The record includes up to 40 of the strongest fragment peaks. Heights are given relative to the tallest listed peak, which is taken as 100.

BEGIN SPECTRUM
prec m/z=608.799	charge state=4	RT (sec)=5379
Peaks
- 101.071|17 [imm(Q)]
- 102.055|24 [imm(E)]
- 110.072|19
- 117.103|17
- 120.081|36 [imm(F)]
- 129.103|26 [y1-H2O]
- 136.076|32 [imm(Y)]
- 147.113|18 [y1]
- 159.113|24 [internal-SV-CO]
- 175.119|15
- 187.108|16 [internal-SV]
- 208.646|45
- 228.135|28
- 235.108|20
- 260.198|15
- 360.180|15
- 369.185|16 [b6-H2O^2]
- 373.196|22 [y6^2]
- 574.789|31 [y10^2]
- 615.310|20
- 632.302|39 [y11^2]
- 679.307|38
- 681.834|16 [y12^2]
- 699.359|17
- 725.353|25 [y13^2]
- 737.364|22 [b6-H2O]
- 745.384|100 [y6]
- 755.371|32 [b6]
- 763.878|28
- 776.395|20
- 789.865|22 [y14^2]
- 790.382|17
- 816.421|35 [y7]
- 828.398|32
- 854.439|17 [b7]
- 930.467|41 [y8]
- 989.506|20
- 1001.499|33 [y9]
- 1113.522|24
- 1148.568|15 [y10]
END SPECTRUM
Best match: KFYQTSVESVDFANAPEESRK
How sure: 0.99
PTMs: none
Elemental formula: C107H162N28O37
Calculated mass: 2431.1656 Da
Share of listed intensity explained: 63%
Bonds covered: 11 of 20
Protein: Serpin B3 (SERPINB3, P29508)
Species: Homo sapiens
Measured neutral mass: 2431.167 Da
Order not fixed by the main ion series: K1-S6, P16-R20

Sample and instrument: The specimen is from Homo sapiens. Proteins were cut into peptides with trypsin. Fragmentation: HCD.